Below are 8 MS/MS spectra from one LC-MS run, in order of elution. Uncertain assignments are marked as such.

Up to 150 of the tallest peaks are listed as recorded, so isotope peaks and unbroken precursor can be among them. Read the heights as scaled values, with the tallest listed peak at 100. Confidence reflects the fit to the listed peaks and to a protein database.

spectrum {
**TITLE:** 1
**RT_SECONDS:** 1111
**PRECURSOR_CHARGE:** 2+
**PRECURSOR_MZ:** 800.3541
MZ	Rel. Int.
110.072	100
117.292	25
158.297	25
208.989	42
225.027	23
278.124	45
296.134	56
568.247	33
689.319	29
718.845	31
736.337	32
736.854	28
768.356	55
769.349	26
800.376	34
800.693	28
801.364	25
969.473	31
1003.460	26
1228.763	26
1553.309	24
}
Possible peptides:
* SAHGTNPASAHM(ox)AGM(ox)K | 0.60
Measured neutral mass: 1598.694 Da
Fragment annotation: [(110.07, "immonium H"), (278.12, "b3-H2O"), (296.13, "b3"), (568.25, "b6"), (736.34, "b8"), (768.36, "prec-CH4SO++"), (800.38, "y8-CH4SO")]

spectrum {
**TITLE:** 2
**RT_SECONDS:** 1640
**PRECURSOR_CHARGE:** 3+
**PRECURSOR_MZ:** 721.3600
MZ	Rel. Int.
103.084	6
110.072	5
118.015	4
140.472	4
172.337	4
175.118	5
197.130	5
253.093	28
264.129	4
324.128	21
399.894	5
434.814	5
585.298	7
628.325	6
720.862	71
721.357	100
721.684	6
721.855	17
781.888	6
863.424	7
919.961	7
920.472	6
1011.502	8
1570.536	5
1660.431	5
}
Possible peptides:
* DHALLEEQSKQQSNEHLR | 0.90
Modifications: none | Elemental formula: C89H144N30O33 | Measured neutral mass: 2161.058 Da
Fragment annotation: [(110.07, "immonium H"), (175.12, "y1"), (253.09, "b2"), (324.13, "b3"), (721.36, "prec+++"), (721.68, "prec+++ M+1"), (863.42, "y14++"), (919.96, "y15++"), (1011.50, "y8")]

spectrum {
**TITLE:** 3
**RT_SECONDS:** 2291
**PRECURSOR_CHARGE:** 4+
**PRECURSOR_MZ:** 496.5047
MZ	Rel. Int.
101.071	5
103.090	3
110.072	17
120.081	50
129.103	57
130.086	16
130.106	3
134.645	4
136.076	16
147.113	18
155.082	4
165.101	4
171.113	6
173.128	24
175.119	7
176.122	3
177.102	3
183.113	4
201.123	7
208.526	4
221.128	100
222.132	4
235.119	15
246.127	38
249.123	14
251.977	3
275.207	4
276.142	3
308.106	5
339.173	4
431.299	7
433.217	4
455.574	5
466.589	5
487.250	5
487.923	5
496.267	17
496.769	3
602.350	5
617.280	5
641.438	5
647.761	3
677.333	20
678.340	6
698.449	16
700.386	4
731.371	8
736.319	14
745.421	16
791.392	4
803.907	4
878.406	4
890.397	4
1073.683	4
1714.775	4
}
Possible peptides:
* TFC(cam)IPHGGGGPGM(ox)GPIGVKK | 0.90
Modifications: carbamidomethylation on C3 and oxidation on M13 | Elemental formula: C87H139N25O24S2 | Measured neutral mass: 1981.990 Da
Fragment annotation: [(110.07, "immonium H"), (120.08, "immonium F"), (129.10, "y1-H2O"), (130.09, "y1-NH3"), (130.11, "y1-H2O M+1"), (147.11, "y1"), (155.08, "int(GP)"), (171.11, "int(IG)"), (221.13, "a2"), (222.13, "a2 M+1"), (235.12, "int(PH)"), (249.12, "b2"), (275.21, "y2"), (308.11, "int(FC(cam))"), (431.30, "y4"), (455.57, "y15+++"), (487.92, "y16+++"), (641.44, "y6"), (698.45, "y7"), (731.37, "y16++")]

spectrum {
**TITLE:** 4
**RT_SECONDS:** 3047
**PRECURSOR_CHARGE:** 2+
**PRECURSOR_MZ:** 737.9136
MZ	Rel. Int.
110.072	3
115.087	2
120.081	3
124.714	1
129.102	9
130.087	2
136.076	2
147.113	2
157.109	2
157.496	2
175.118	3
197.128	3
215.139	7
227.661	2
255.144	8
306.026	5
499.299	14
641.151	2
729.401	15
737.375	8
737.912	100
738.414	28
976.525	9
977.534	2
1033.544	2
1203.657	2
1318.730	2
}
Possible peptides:
* RLLYMAIDGVAPR | 0.90
Modifications: none | Elemental formula: C66H111N19O17S | Measured neutral mass: 1473.813 Da
Fragment annotation: [(136.08, "immonium Y"), (157.11, "y1-H2O"), (175.12, "y1"), (255.14, "y2-NH3"), (499.30, "y5"), (729.40, "prec-NH3++"), (737.91, "prec++"), (738.41, "prec++ M+1"), (976.53, "b8"), (977.53, "b8 M+1"), (1033.54, "b9"), (1203.66, "b11"), (1318.73, "y12")]

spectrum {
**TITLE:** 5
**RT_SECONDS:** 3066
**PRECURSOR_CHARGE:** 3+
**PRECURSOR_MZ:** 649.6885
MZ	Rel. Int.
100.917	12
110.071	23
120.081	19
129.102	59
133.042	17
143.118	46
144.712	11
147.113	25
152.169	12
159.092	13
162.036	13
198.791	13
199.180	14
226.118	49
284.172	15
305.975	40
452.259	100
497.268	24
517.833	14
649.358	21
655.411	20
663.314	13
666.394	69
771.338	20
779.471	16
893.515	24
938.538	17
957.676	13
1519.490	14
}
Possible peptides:
* GLPQTAVC(cam)NLNITLPAHK | 0.90
Modifications: carbamidomethylation on C8 | Elemental formula: C85H143N25O25S | Measured neutral mass: 1946.044 Da
Fragment annotation: [(110.07, "immonium H"), (129.10, "y1-H2O"), (133.04, "immonium C(cam)"), (143.12, "a2"), (147.11, "y1"), (226.12, "int(PQ)"), (284.17, "y2"), (452.26, "y4"), (497.27, "b5"), (666.39, "y6"), (779.47, "y7"), (893.52, "y8")]

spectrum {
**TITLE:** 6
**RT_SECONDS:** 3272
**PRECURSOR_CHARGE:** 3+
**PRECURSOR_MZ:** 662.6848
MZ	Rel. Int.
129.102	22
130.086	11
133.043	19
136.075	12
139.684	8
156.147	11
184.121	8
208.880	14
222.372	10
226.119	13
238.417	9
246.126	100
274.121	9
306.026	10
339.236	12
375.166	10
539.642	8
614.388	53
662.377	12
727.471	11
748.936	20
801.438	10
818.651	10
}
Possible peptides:
* C(cam)ITDPQTGLC(cam)LLPLKEK | 0.90
Modifications: carbamidomethylation on C1 and carbamidomethylation on C10 | Elemental formula: C86H148N22O27S2 | Measured neutral mass: 1985.033 Da
Fragment annotation: [(129.10, "y1-H2O"), (130.09, "y1-NH3"), (133.04, "a1"), (226.12, "int(PQ)"), (246.13, "a2"), (274.12, "b2"), (339.24, "int(PLK)"), (375.17, "b3"), (614.39, "y5"), (727.47, "y6"), (748.94, "y13++")]

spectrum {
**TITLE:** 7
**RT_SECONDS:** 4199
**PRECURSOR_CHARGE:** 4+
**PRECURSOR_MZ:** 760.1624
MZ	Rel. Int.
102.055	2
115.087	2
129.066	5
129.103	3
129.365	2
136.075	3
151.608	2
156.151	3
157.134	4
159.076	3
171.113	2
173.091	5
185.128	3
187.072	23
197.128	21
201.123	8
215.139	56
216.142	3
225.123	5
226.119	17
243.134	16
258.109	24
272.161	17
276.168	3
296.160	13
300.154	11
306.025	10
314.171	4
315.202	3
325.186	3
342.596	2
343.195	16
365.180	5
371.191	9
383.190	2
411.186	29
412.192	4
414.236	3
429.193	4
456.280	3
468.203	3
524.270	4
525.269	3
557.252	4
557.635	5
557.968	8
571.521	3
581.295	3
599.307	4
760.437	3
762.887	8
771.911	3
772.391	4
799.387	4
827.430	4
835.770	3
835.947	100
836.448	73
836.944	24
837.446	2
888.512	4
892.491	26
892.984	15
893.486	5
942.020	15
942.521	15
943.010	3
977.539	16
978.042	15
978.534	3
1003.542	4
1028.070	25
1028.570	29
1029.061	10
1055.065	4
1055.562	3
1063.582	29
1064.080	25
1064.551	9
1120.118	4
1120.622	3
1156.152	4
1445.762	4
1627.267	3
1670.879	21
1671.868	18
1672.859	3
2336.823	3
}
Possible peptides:
* EIADLGEALATAVIPQWQKDELRETLK | 0.99
Modifications: none | Elemental formula: C135H221N35O44 | Measured neutral mass: 3036.620 Da
Fragment annotation: [(102.06, "a1"), (129.10, "y1-H2O"), (157.13, "int(IA-CO)"), (159.08, "int(AD-CO)"), (171.11, "int(LG)"), (173.09, "int(AT)"), (185.13, "int(IA)"), (187.07, "int(AD)"), (215.14, "a2"), (216.14, "a2 M+1"), (225.12, "b2-H2O"), (226.12, "int(PQ)"), (243.13, "b2"), (258.11, "int(GEA)"), (272.16, "int(TAV)"), (296.16, "b3-H2O"), (300.15, "int(IAD)"), (314.17, "b3"), (343.20, "int(ATAV)"), (371.19, "int(LGEA)"), (411.19, "b4-H2O"), (412.19, "b4-H2O M+1"), (429.19, "b4"), (524.27, "b5-H2O"), (557.64, "y13+++"), (557.97, "y13+++ M+1"), (581.30, "b6-H2O"), (599.31, "b6"), (799.39, "b8"), (827.43, "y13-NH3++"), (835.95, "y13++"), (836.45, "y13++ M+1"), (836.94, "y13++ M+2"), (837.45, "y13++ M+3"), (888.51, "y7"), (892.49, "y14++"), (942.02, "y15++"), (942.52, "y15++ M+1"), (977.54, "y16++"), (978.04, "y16++ M+1"), (1003.54, "y8"), (1028.07, "y17++"), (1028.57, "y17++ M+1"), (1055.07, "y18-NH3++"), (1055.56, "y18-NH3++ M+1"), (1063.58, "y18++"), (1064.08, "y18++ M+1"), (1120.12, "y19++"), (1120.62, "y19++ M+1"), (1445.76, "y11"), (1670.88, "y13")]

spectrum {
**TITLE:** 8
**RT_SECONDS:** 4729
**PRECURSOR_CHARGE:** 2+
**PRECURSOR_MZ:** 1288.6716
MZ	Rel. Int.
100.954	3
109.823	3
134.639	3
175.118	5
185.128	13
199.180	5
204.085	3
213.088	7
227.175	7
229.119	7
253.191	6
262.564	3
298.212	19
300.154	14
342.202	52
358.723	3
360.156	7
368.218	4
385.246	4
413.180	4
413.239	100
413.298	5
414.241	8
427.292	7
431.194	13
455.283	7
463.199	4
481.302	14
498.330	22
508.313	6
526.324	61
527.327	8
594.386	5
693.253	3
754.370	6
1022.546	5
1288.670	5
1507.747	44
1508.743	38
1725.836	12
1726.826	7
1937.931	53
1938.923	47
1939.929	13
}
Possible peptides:
* LDLIAIPDFAPGAMENWGLITYR | 0.90
Modifications: none | Elemental formula: C120H182N28O33S | Measured neutral mass: 2575.329 Da
Fragment annotation: [(175.12, "y1"), (185.13, "int(IA)"), (199.18, "int(LI-CO)"), (213.09, "int(PD)"), (227.18, "int(LI)"), (229.12, "b2"), (298.21, "int(LIA)"), (342.20, "b3"), (360.16, "int(PDF)"), (385.25, "int(GLIT)"), (413.24, "int(DLIA)"), (414.24, "int(DLIA) M+1"), (427.29, "a4"), (431.19, "int(PDFA)"), (455.28, "b4"), (498.33, "a5"), (508.31, "b5-H2O"), (526.32, "b5"), (527.33, "b5 M+1"), (754.37, "y13++"), (1022.55, "y8"), (1288.67, "prec++"), (1507.75, "y13"), (1508.74, "y13 M+1"), (1725.84, "y15"), (1726.83, "y15 M+1"), (1937.93, "y17"), (1938.92, "y17 M+1"), (1939.93, "y17 M+2")]

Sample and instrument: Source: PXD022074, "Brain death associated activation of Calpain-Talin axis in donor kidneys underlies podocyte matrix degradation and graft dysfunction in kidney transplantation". Sample: Homo sapiens. Recorded for this sample: run type: fraction series; material: kidney cortex biopsy, pooled; fraction: gel slice 07. Enzyme: trypsin. Instrument | Q Exactive HF.